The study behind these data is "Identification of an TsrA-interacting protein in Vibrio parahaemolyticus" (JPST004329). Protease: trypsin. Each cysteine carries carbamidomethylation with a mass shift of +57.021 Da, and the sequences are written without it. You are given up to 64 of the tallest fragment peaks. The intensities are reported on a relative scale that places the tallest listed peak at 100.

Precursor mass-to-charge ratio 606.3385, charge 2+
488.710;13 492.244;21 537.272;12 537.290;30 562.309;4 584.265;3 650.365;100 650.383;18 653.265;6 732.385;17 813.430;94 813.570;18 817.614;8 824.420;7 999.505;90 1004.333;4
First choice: LVWYIYAQR, 0.99
Calculated monoisotopic mass: 1210.6499 Da; Share of listed intensity explained: 67%; Bond coverage: 4 of 8; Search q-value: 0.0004; Observed mass: 1210.662 Da; Stretches of unproven order: L1-V2, Y6-R9
Peaks accounted for:
  537.272 y4
  562.309 b4
  650.365 y5
  813.430 y6
  999.505 y7